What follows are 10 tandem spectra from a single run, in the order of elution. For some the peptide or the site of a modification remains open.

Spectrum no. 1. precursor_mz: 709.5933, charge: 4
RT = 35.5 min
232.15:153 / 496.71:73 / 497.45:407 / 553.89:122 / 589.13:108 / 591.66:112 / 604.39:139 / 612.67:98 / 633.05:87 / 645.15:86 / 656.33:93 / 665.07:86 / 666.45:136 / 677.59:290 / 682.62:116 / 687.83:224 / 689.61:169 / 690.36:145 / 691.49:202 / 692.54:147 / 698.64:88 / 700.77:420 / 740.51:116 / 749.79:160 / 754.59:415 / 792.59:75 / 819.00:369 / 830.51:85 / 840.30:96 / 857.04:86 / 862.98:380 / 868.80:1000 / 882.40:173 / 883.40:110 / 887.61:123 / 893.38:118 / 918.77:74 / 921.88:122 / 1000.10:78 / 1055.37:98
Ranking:
1. [+229.1629]-K[+229.1629]QYDLTGNEEQAC[+57.0215]NHQNN[+0.9840]GR, probability 90%
Share of listed intensity explained: 49%
Stretches of unproven order: K1-D4, N8-E9, Q11-A12, G19-R20
Fragment matches:
232.15:153 [y2] / 496.71:73 [unassigned] / 497.45:407 [b4^2+] / 553.89:122 [b5^2+] / 589.13:108 [y5] / 591.66:112 [unassigned] / 604.39:139 [b6^2+] / 612.67:98 [unassigned] / 633.05:87 [b7^2+] / 645.15:86 [unassigned] / 656.33:93 [unassigned] / 665.07:86 [y11^2+] / 666.45:136 [unassigned] / 677.59:290 [unassigned] / 682.62:116 [unassigned] / 687.83:224 [unassigned] / 689.61:169 [unassigned] / 690.36:145 [unassigned] / 691.49:202 [unassigned] / 692.54:147 [unassigned] / 698.64:88 [unassigned] / 700.77:420 [unassigned] / 740.51:116 [unassigned] / 749.79:160 [unassigned] / 754.59:415 [b9^2+] / 792.59:75 [b16^3+] / 819.00:369 [b10^2+] / 830.51:85 [b17^3+] / 840.30:96 [y7] / 857.04:86 [unassigned] / 862.98:380 [unassigned] / 868.80:1000 [b18^3+] / 882.40:173 [unassigned] / 883.40:110 [unassigned] / 887.61:123 [unassigned] / 893.38:118 [unassigned] / 918.77:74 [b12^2+] / 921.88:122 [y16^2+] / 1000.10:78 [y8] / 1055.37:98 [b14^2+]

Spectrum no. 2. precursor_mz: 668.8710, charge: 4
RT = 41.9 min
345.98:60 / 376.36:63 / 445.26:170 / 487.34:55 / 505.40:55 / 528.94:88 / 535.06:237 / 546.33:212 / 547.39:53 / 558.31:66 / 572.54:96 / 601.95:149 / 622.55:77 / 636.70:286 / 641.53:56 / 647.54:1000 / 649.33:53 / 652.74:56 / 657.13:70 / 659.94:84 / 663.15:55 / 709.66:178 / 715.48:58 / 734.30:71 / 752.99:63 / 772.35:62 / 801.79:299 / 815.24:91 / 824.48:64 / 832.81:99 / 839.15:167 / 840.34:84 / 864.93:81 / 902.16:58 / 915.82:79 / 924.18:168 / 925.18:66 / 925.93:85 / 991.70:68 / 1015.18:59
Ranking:
1. [+229.1629]-TSGAPPESNPGDVK[+229.1629]GEGTRK[+229.1629] picked at isotope +1, probability 85%
Share of listed intensity explained: 26%
Stretches of unproven order: T1-A4, P6-E7, S8-N9, G11-E16, G17-R19
Fragment matches:
345.98:60 [y4^2+] / 376.36:63 [y1] / 445.26:170 [unassigned] / 487.34:55 [unassigned] / 505.40:55 [unassigned] / 528.94:88 [unassigned] / 535.06:237 [unassigned] / 546.33:212 [b4] / 547.39:53 [b4 isotope] / 558.31:66 [unassigned] / 572.54:96 [unassigned] / 601.95:149 [y13^3+] / 622.55:77 [unassigned] / 636.70:286 [unassigned] / 641.53:56 [unassigned] / 647.54:1000 [unassigned] / 649.33:53 [unassigned] / 652.74:56 [unassigned] / 657.13:70 [unassigned] / 659.94:84 [unassigned] / 663.15:55 [unassigned] / 709.66:178 [y16^3+] / 715.48:58 [unassigned] / 734.30:71 [unassigned] / 752.99:63 [y10^2+] / 772.35:62 [unassigned] / 801.79:299 [y11^2+] / 815.24:91 [unassigned] / 824.48:64 [unassigned] / 832.81:99 [unassigned] / 839.15:167 [unassigned] / 840.34:84 [unassigned] / 864.93:81 [unassigned] / 902.16:58 [y13^2+] / 915.82:79 [unassigned] / 924.18:168 [unassigned] / 925.18:66 [unassigned] / 925.93:85 [unassigned] / 991.70:68 [b16^2+] / 1015.18:59 [y15^2+]

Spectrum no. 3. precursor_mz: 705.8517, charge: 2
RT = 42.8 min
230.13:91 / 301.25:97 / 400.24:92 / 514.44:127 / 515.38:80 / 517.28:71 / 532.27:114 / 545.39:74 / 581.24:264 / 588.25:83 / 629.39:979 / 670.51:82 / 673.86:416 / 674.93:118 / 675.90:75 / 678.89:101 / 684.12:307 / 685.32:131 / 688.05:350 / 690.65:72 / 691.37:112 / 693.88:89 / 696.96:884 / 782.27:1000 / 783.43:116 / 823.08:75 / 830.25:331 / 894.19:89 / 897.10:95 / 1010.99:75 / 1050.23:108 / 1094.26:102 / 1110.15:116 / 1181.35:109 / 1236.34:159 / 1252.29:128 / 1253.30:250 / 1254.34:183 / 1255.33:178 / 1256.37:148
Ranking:
1. [+229.1629]-AVNN[+0.9840]SNYGWR, probability 95%
Share of listed intensity explained: 54%
Stretches of unproven order: S5-N6, Y7-G8
Fragment matches:
230.13:91 [unassigned] / 301.25:97 [b1] / 400.24:92 [b2] / 514.44:127 [b3] / 515.38:80 [unassigned] / 517.28:71 [unassigned] / 532.27:114 [unassigned] / 545.39:74 [unassigned] / 581.24:264 [y4] / 588.25:83 [unassigned] / 629.39:979 [b4] / 670.51:82 [unassigned] / 673.86:416 [unassigned] / 674.93:118 [unassigned] / 675.90:75 [unassigned] / 678.89:101 [unassigned] / 684.12:307 [unassigned] / 685.32:131 [unassigned] / 688.05:350 [unassigned] / 690.65:72 [unassigned] / 691.37:112 [unassigned] / 693.88:89 [unassigned] / 696.96:884 [p-18^2+] / 782.27:1000 [y6] / 783.43:116 [y6 isotope] / 823.08:75 [unassigned] / 830.25:331 [b6] / 894.19:89 [unassigned] / 897.10:95 [y7] / 1010.99:75 [unassigned] / 1050.23:108 [b8] / 1094.26:102 [unassigned] / 1110.15:116 [y9] / 1181.35:109 [unassigned] / 1236.34:159 [b9] / 1252.29:128 [unassigned] / 1253.30:250 [unassigned] / 1254.34:183 [unassigned] / 1255.33:178 [unassigned] / 1256.37:148 [unassigned]

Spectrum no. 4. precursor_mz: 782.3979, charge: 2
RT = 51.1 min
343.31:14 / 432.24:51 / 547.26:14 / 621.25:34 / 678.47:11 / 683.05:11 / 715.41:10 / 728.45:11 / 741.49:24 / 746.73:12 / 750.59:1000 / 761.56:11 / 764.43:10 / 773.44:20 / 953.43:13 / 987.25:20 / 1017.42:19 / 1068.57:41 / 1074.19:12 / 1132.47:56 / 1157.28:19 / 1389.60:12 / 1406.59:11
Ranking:
1. [+229.1629]-LM[+15.9949]SPTLEDQER, probability 90%
Share of listed intensity explained: 12%
Stretches of unproven order: L1-S3, P4-E7, Q9-E10
Fragment matches:
343.31:14 [unassigned] / 432.24:51 [y3] / 547.26:14 [y4] / 621.25:34 [unassigned] / 678.47:11 [unassigned] / 683.05:11 [unassigned] / 715.41:10 [unassigned] / 728.45:11 [unassigned] / 741.49:24 [unassigned] / 746.73:12 [unassigned] / 750.59:1000 [unassigned] / 761.56:11 [unassigned] / 764.43:10 [unassigned] / 773.44:20 [unassigned] / 953.43:13 [unassigned] / 987.25:20 [y8] / 1017.42:19 [b7] / 1068.57:41 [unassigned] / 1074.19:12 [unassigned] / 1132.47:56 [b8] / 1157.28:19 [unassigned] / 1389.60:12 [b10] / 1406.59:11 [unassigned]

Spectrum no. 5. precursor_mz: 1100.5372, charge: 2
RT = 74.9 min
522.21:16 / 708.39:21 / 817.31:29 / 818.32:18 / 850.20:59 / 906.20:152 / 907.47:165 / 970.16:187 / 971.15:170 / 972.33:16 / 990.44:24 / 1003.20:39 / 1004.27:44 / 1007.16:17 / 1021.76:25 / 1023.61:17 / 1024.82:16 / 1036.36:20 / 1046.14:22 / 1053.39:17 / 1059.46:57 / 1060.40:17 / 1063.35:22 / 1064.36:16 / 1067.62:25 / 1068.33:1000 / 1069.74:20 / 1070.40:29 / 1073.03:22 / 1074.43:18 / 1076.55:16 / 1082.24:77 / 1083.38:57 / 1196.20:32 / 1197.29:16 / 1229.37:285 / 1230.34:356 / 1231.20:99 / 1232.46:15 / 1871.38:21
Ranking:
1. [+229.1629]-EYWM[+15.9949]DPEGEMK[+229.1629]PGR picked at isotope +1, probability 60%
Fragment matches:
522.21:16 [unassigned] / 708.39:21 [unassigned] / 817.31:29 [y5] / 818.32:18 [y5 isotope] / 850.20:59 [unassigned] / 906.20:152 [unassigned] / 907.47:165 [unassigned] / 970.16:187 [b5] / 971.15:170 [unassigned] / 972.33:16 [unassigned] / 990.44:24 [unassigned] / 1003.20:39 [y7] / 1004.27:44 [unassigned] / 1007.16:17 [unassigned] / 1021.76:25 [unassigned] / 1023.61:17 [unassigned] / 1024.82:16 [unassigned] / 1036.36:20 [unassigned] / 1046.14:22 [unassigned] / 1053.39:17 [unassigned] / 1059.46:57 [unassigned] / 1060.40:17 [unassigned] / 1063.35:22 [unassigned] / 1064.36:16 [unassigned] / 1067.62:25 [unassigned] / 1068.33:1000 [unassigned] / 1069.74:20 [unassigned] / 1070.40:29 [unassigned] / 1073.03:22 [unassigned] / 1074.43:18 [unassigned] / 1076.55:16 [unassigned] / 1082.24:77 [unassigned] / 1083.38:57 [unassigned] / 1196.20:32 [b7] / 1197.29:16 [b7 isotope] / 1229.37:285 [y9] / 1230.34:356 [unassigned] / 1231.20:99 [unassigned] / 1232.46:15 [unassigned] / 1871.38:21 [unassigned]

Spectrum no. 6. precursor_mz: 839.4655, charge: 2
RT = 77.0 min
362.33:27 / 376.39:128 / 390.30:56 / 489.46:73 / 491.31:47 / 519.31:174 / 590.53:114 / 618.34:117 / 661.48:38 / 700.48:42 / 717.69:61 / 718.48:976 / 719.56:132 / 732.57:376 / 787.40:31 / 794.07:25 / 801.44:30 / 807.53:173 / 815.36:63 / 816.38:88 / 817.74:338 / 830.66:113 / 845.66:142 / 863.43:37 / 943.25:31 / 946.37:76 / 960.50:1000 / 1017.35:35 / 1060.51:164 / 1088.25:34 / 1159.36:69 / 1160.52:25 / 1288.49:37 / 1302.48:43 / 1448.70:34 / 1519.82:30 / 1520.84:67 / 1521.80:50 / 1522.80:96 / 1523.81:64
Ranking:
1. [+229.1629]-C[+57.0215]EVNIN[+0.9840]GATLK[+229.1629], probability 99%
Share of listed intensity explained: 73%
Stretches of unproven order: none
Fragment matches:
362.33:27 [a1] / 376.39:128 [y1] / 390.30:56 [b1] / 489.46:73 [y2] / 491.31:47 [a2] / 519.31:174 [b2] / 590.53:114 [y3] / 618.34:117 [b3] / 661.48:38 [y4] / 700.48:42 [y5-18] / 717.69:61 [unassigned] / 718.48:976 [y5] / 719.56:132 [y5 isotope] / 732.57:376 [b4] / 787.40:31 [unassigned] / 794.07:25 [unassigned] / 801.44:30 [unassigned] / 807.53:173 [unassigned] / 815.36:63 [unassigned] / 816.38:88 [y6-17] / 817.74:338 [unassigned] / 830.66:113 [p-18^2+] / 845.66:142 [b5] / 863.43:37 [unassigned] / 943.25:31 [unassigned] / 946.37:76 [unassigned] / 960.50:1000 [b6] / 1017.35:35 [b7] / 1060.51:164 [y8 or a8] / 1088.25:34 [unassigned] / 1159.36:69 [unassigned] / 1160.52:25 [unassigned] / 1288.49:37 [unassigned] / 1302.48:43 [unassigned] / 1448.70:34 [unassigned] / 1519.82:30 [unassigned] / 1520.84:67 [unassigned] / 1521.80:50 [unassigned] / 1522.80:96 [unassigned] / 1523.81:64 [unassigned]

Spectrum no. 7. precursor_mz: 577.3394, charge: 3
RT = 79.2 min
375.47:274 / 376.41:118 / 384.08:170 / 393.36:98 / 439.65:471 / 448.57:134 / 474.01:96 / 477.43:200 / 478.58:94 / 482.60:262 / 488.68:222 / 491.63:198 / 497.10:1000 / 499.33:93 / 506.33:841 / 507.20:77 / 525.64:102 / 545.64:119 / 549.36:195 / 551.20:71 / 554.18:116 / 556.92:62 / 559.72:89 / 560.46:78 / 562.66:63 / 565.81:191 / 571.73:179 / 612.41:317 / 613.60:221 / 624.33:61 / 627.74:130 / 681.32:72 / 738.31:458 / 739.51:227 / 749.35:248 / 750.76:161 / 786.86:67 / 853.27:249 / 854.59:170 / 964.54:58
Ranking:
1. [+229.1629]-LVGIHQN[+0.9840]GGFTK[+229.1629], probability 98%
Share of listed intensity explained: 51%
Stretches of unproven order: L1-G3, T11-K12
Fragment matches:
375.47:274 [b5^2+] / 376.41:118 [unassigned] / 384.08:170 [unassigned] / 393.36:98 [unassigned] / 439.65:471 [b6^2+] / 448.57:134 [unassigned] / 474.01:96 [unassigned] / 477.43:200 [y2] / 478.58:94 [unassigned] / 482.60:262 [unassigned] / 488.68:222 [unassigned] / 491.63:198 [y7^2+] / 497.10:1000 [b7^2+] / 499.33:93 [b3] / 506.33:841 [unassigned] / 507.20:77 [unassigned] / 525.64:102 [b8^2+] / 545.64:119 [unassigned] / 549.36:195 [unassigned] / 551.20:71 [unassigned] / 554.18:116 [b9^2+] / 556.92:62 [unassigned] / 559.72:89 [y8^2+] / 560.46:78 [unassigned] / 562.66:63 [unassigned] / 565.81:191 [unassigned] / 571.73:179 [unassigned] / 612.41:317 [b4] / 613.60:221 [unassigned] / 624.33:61 [y3] / 627.74:130 [b10^2+] / 681.32:72 [y4] / 738.31:458 [y5] / 739.51:227 [unassigned] / 749.35:248 [b5] / 750.76:161 [unassigned] / 786.86:67 [unassigned] / 853.27:249 [y6] / 854.59:170 [unassigned] / 964.54:58 [unassigned]

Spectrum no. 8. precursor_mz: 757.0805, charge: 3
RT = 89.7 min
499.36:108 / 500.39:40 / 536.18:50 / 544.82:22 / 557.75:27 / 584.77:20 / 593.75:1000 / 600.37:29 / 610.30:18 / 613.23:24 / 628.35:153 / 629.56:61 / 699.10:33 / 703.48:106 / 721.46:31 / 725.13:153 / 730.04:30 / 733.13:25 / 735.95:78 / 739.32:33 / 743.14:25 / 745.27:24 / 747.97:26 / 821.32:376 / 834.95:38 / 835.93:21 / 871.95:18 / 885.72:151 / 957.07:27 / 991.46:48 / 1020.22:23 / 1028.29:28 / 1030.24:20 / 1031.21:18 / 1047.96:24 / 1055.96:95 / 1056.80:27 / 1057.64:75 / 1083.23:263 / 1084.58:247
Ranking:
1. [+229.1629]-LQELK[+229.1629]DPNEDEPNIR picked at isotope +1, probability 98%
Share of listed intensity explained: 61%
Stretches of unproven order: L1-E3, L4-D6, P7-N8, E9-D10, P12-R15
Fragment matches:
499.36:108 [y4] / 500.39:40 [y4 isotope] / 536.18:50 [unassigned] / 544.82:22 [unassigned] / 557.75:27 [unassigned] / 584.77:20 [unassigned] / 593.75:1000 [b6^2+] / 600.37:29 [b3] / 610.30:18 [unassigned] / 613.23:24 [unassigned] / 628.35:153 [y5] / 629.56:61 [unassigned] / 699.10:33 [b8^2+] / 703.48:106 [unassigned] / 721.46:31 [unassigned] / 725.13:153 [unassigned] / 730.04:30 [unassigned] / 733.13:25 [unassigned] / 735.95:78 [unassigned] / 739.32:33 [unassigned] / 743.14:25 [unassigned] / 745.27:24 [unassigned] / 747.97:26 [unassigned] / 821.32:376 [b10^2+] / 834.95:38 [y12^2+] / 835.93:21 [unassigned] / 871.95:18 [unassigned] / 885.72:151 [b11^2+] / 957.07:27 [unassigned] / 991.46:48 [unassigned] / 1020.22:23 [unassigned] / 1028.29:28 [unassigned] / 1030.24:20 [unassigned] / 1031.21:18 [unassigned] / 1047.96:24 [unassigned] / 1055.96:95 [unassigned] / 1056.80:27 [unassigned] / 1057.64:75 [unassigned] / 1083.23:263 [y9] / 1084.58:247 [unassigned]

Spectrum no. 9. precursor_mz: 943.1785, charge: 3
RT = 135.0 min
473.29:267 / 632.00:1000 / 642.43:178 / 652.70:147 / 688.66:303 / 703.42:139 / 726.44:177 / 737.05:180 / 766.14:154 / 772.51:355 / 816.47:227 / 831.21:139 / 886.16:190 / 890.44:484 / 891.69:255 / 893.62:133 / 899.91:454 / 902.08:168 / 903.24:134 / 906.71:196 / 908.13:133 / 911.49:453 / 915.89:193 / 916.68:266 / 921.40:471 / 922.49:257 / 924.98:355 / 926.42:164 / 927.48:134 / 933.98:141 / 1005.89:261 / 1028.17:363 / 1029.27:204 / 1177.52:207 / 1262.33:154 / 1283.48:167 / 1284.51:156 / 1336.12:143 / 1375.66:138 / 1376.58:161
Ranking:
1. [+229.1629]-YRSEALPTDLPAPSAPDLTEPK[+229.1629] picked at isotope +1, probability 85%
Share of listed intensity explained: 48%
Stretches of unproven order: Y1-D9, P13-A15, P16-D17, T19-E20, P21-K22
Fragment matches:
473.29:267 [y2] / 632.00:1000 [b9^2+] / 642.43:178 [y10^2+] / 652.70:147 [unassigned] / 688.66:303 [b10^2+] / 703.42:139 [y4] / 726.44:177 [y12^2+] / 737.05:180 [b11^2+] / 766.14:154 [unassigned] / 772.51:355 [b12^2+] / 816.47:227 [y5] / 831.21:139 [unassigned] / 886.16:190 [unassigned] / 890.44:484 [unassigned] / 891.69:255 [unassigned] / 893.62:133 [unassigned] / 899.91:454 [b15^2+] / 902.08:168 [unassigned] / 903.24:134 [unassigned] / 906.71:196 [unassigned] / 908.13:133 [unassigned] / 911.49:453 [unassigned] / 915.89:193 [unassigned] / 916.68:266 [unassigned] / 921.40:471 [a6] / 922.49:257 [unassigned] / 924.98:355 [unassigned] / 926.42:164 [unassigned] / 927.48:134 [unassigned] / 933.98:141 [unassigned] / 1005.89:261 [b17^2+] / 1028.17:363 [unassigned] / 1029.27:204 [unassigned] / 1177.52:207 [b20^2+] / 1262.33:154 [unassigned] / 1283.48:167 [y10] / 1284.51:156 [y10 isotope] / 1336.12:143 [unassigned] / 1375.66:138 [b10] / 1376.58:161 [unassigned]

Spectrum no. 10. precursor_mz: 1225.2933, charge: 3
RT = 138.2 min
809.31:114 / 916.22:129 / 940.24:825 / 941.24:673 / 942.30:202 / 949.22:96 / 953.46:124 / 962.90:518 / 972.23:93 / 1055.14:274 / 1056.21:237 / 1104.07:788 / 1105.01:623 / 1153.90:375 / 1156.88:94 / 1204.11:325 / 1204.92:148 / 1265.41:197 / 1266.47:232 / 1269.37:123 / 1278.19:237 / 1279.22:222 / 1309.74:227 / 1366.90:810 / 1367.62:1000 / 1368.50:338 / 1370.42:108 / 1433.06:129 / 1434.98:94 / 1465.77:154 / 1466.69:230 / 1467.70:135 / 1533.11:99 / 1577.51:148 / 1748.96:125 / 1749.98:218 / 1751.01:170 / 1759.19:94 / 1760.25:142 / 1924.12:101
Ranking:
1. [+229.1629]-YESSLYSQEYSK[+229.1629]PADVTPLN[+0.9840]GFSEGSK[+229.1629] picked at isotope +2, probability 45%
Fragment matches:
809.31:114 [b5] / 916.22:129 [unassigned] / 940.24:825 [y7] / 941.24:673 [unassigned] / 942.30:202 [unassigned] / 949.22:96 [unassigned] / 953.46:124 [unassigned] / 962.90:518 [b12^2+] / 972.23:93 [b6] / 1055.14:274 [y8] / 1056.21:237 [unassigned] / 1104.07:788 [b15^2+] / 1105.01:623 [unassigned] / 1153.90:375 [b16^2+] / 1156.88:94 [unassigned] / 1204.11:325 [b17^2+] / 1204.92:148 [unassigned] / 1265.41:197 [y10] / 1266.47:232 [unassigned] / 1269.37:123 [unassigned] / 1278.19:237 [unassigned] / 1279.22:222 [unassigned] / 1309.74:227 [unassigned] / 1366.90:810 [b20^2+] / 1367.62:1000 [unassigned] / 1368.50:338 [unassigned] / 1370.42:108 [unassigned] / 1433.06:129 [unassigned] / 1434.98:94 [unassigned] / 1465.77:154 [y12] / 1466.69:230 [unassigned] / 1467.70:135 [unassigned] / 1533.11:99 [unassigned] / 1577.51:148 [unassigned] / 1748.96:125 [unassigned] / 1749.98:218 [unassigned] / 1751.01:170 [unassigned] / 1759.19:94 [unassigned] / 1760.25:142 [unassigned] / 1924.12:101 [unassigned]

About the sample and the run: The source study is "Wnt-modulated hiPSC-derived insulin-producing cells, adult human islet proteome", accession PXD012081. The sample was obtained from Homo sapiens. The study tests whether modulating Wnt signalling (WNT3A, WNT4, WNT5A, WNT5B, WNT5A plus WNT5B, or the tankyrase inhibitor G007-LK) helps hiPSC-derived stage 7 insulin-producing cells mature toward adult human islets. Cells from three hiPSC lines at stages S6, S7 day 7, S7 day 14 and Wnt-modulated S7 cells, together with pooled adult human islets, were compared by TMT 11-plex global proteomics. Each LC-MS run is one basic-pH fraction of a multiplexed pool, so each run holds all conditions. Experimental condition: run type: fraction series; material: hiPSC-derived pancreatic endocrine cells and adult pancreatic islets (mixed in TMT pool); extract: basic pH reversed-phase peptide fraction. Digestion: trypsin. Which instrument and fragmentation? Orbitrap Fusion and CID. Fragment masses are of low resolution, good to about 0.5 m/z.